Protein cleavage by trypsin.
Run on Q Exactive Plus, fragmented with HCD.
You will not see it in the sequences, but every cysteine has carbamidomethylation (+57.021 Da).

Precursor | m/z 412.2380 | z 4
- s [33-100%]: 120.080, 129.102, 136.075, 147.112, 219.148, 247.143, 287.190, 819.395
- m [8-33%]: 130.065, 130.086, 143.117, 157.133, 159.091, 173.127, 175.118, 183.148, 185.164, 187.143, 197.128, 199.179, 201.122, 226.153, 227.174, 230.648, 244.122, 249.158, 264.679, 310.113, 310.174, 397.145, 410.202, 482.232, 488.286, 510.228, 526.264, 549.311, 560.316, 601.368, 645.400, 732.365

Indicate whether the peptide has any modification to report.
No, nothing to report.

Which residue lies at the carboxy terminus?
That is lysine (K).

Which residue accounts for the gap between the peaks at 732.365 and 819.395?
It works out to 87.030, which fits serine (S) (residue mass 87.032).

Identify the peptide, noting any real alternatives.
1. PKYVLILSGDHIYK	0.99

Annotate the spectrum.
129.10 (y1-H2O) | 130.09 (y1-NH3) | 136.08 (immonium Y) | 147.11 (y1) | 226.15 (b2) | 310.11 (internal GDH) | 310.17 (y2) | 397.15 (internal SGDH) | 410.20 (y7²⁺) | 488.29 (b4) | 549.31 (precursor³⁺) | 560.32 (y4) | 601.37 (b5) | 732.37 (y6) | 819.40 (y7)

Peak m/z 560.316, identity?
Peak at m/z 560.316, assigned y4: the last 4 residues (HIYK), charge 1+.

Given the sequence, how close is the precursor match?
Theoretical m/z 412.2383; mass error -0.6 ppm.